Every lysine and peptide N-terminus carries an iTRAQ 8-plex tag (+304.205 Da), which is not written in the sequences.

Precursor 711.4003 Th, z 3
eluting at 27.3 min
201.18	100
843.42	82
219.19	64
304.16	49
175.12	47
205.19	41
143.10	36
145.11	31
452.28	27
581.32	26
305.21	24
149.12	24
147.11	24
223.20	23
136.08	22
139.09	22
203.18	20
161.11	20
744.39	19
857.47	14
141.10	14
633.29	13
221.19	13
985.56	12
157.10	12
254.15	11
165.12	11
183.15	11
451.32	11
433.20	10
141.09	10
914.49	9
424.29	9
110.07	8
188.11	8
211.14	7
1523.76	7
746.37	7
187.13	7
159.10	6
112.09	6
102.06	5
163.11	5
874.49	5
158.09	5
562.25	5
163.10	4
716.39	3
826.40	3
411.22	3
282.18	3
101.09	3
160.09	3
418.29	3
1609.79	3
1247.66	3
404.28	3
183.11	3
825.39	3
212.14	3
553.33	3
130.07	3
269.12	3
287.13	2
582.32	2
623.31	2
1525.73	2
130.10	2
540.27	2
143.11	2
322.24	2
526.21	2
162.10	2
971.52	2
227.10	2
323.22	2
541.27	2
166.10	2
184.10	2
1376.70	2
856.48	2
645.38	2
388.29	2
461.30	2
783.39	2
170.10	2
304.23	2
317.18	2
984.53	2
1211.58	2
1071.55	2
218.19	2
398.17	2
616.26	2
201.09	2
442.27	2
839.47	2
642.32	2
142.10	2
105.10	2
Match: FEYLKPIAEEER
Confidence: 99%
Competing matches: none
Calculated monoisotopic mass: 2131.1775 Da
Error: +0.7 ppm
Share of listed intensity explained: 37%
Cleavages seen: 11 of 11
Protein match: ATP synthase F(0) complex subunit e, mitochondrial (A0A3Q1EFL0)
Location: 50-61
Order taken from the database: none
Identified fragments: 175.12 y1, 304.16 y2, 433.20 y3, 562.25 y4, 633.29 y5, 746.37 y6, 843.42 y7, 452.28 b1, 581.32 b2, 744.39 b3, 857.47 b4, 645.38 b5^2+, 158.09 y1-17, 287.13 y2-17, 616.26 y5-17, 826.40 y7-17, 424.29 a1, 553.33 a2, 716.39 a3, 282.18 internal-PIA, 411.22 internal-PIAE, 540.27 internal-PIAEE, 102.06 imm. E, 112.09 imm. R-17, 136.08 imm. Y, 305.21 cleaved tag

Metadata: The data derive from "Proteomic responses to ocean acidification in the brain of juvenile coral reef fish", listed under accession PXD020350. Organism: Acanthochromis polyacanthus. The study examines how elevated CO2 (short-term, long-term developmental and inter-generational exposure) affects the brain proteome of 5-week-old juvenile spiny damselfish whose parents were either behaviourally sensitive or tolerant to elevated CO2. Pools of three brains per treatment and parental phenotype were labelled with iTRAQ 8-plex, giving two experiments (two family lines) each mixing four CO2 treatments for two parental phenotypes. enzyme=trypsin. The instrument was Q Exactive HF.